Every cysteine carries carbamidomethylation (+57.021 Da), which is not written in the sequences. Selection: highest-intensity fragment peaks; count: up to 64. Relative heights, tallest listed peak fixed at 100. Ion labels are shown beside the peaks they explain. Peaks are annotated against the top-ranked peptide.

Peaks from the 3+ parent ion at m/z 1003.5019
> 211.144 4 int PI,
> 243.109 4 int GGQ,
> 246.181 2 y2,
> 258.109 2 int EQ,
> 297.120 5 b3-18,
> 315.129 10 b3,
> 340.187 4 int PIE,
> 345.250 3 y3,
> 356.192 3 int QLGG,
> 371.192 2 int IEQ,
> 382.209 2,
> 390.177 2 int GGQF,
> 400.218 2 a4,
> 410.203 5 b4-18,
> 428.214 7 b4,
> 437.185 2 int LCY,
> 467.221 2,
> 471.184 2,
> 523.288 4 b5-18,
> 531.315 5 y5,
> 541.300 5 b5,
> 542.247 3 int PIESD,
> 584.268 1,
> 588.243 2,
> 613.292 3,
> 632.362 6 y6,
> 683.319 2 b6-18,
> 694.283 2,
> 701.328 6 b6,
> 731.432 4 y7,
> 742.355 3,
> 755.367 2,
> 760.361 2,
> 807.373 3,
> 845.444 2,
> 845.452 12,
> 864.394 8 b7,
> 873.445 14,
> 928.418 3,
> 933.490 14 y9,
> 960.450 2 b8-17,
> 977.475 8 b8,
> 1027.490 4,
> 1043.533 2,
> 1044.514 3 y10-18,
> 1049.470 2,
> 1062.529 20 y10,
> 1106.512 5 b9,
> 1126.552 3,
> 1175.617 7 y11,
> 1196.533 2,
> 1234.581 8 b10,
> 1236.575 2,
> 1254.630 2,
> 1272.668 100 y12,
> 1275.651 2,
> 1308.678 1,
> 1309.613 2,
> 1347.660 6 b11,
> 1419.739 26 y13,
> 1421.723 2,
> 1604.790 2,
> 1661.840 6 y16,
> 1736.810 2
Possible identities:
1. EGQILCYIEQLGGQFPIESDVTGEVVK (99%)
PTMs: only the fixed ones | Elemental formula: C133H210N32O45S | Monoisotopic mass: 3007.4849 Da | Precursor error: -0.3 ppm | Matched intensity: 79% | Backbone bonds with an ion: 19 of 26 | Order taken from the database: E1-Q3, G12-Q14, S19-D20, G23-E24, V26-K27

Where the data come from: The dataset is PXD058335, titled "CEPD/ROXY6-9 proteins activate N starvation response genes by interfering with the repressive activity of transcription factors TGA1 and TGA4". Organism: Arabidopsis thaliana. Digestion enzyme: trypsin. Instrument of acquisition: Q Exactive HF. Peaks come from MaxQuant's processed lists, in which most multiply charged fragments are given as 1+.